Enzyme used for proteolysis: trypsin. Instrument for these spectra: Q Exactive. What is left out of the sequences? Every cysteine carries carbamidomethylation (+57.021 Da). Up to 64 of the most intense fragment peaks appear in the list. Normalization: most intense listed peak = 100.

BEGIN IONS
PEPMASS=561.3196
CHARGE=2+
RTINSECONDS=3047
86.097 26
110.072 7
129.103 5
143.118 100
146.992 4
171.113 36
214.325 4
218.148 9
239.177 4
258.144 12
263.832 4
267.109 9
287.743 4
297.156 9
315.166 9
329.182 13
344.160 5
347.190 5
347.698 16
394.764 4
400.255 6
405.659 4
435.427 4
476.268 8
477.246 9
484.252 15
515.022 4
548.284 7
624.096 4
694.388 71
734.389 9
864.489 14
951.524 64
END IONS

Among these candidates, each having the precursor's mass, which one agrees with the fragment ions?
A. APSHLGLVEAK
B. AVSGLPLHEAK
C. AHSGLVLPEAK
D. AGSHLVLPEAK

The answer is AVSGLPLHEAK, option B.

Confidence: 99%
Annotation: 86.097 imm L/I, 110.072 imm H, 129.103 y1-H2O+, 143.118 a2+, 171.113 b2+, 218.148 y2+, 258.144 b3+, 267.109 int(HE), 297.156 b4-H2O+, 315.166 b4+, 329.182 y3-H2O+, 347.190 y3+, 347.698 y6++, 476.268 y9++, 477.246 int(PLHE), 484.252 y4+, 548.284 int(PLHEA), 694.388 y6+, 864.489 y8+, 951.524 y9+